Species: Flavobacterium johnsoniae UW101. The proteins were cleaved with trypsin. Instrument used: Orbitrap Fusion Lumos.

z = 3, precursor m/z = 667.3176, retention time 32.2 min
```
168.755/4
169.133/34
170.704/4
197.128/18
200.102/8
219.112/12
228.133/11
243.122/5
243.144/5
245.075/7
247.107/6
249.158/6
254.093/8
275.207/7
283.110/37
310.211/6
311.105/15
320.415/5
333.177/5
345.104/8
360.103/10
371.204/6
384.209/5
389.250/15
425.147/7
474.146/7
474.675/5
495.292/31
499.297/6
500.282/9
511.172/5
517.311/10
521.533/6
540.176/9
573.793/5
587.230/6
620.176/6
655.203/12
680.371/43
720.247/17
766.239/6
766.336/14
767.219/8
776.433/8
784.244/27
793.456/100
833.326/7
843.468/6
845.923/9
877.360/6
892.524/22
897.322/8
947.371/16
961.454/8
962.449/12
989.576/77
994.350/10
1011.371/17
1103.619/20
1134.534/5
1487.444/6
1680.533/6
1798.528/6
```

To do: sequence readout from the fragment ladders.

A precursor at m/z 667.3176 with charge 3+ means a neutral mass of 1998.931 Da.

From a start of water plus a proton (19.018), the y ions read from the C-terminal end:
y2 275.207: +256.189 = tentatively K + K
y3 389.250: +114.043 = N
y4 517.311: +128.061 = Q
y5 680.371: +163.060 = Y
y6 793.456: +113.085 = L/I
y7 892.524: +99.068 = V
y8 989.576: +97.052 = P
y9 1103.619: +114.043 = N
MH+ exceeds the last y ion by 896.32, corresponding to a gap, not read here

From the N-terminus, the b series, with one proton (1.007) as its origin:
b2 311.105: +310.098 = tentatively M(+15.99) + Y, order unknown
b3 425.147: +114.042 = N
b4 540.176: +115.029 = D
b5 655.203: +115.027 = D
b6 784.244: +129.041 = E
b7 897.322: +113.078 = L/I
b8 1011.371: +114.049 = N

What the steps support is <310.098>NDDELNPVLYQN<256.189>; they leave the rest open. L stands for leucine or isoleucine, which have the same mass.

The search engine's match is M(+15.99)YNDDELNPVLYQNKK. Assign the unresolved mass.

The gap of 310.098 is M(+15.99)Y, calculated 310.099.
The gap of 256.189 is KK, calculated 256.190.
Whole peptide: calculated 1998.936 Da, measured 1998.931.

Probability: 0.99
Ions assigned: 793.456 -> y6, 989.576 -> y8, 680.371 -> y5, 283.110 -> a2, 169.133 -> internal PV-CO, 495.292 -> y8 2+, 784.244 -> b6, 892.524 -> y7, 1103.619 -> y9, 197.128 -> internal PV, 720.247 -> b6-CH4SO, 1011.371 -> b8, 947.371 -> b8-CH4SO, 311.105 -> b2, 389.250 -> y3, 655.203 -> b5, 228.133 -> internal LN, 994.350 -> b8-NH3, 517.311 -> y4, 360.103 -> internal DDE, 540.176 -> b4, 500.282 -> y4-NH3, 345.104 -> internal NDD, 767.219 -> b6-NH3, 776.433 -> y6-NH3, 897.322 -> b7, 245.075 -> internal DE, 833.326 -> b7-CH4SO, 474.146 -> internal NDDE, 425.147 -> b3, 275.207 -> y2, 310.211 -> internal PVL, 766.239 -> b6-H2O, 247.107 -> b2-CH4SO, 371.204 -> internal QNK, 499.297 -> y4-H2O, 243.144 -> internal NK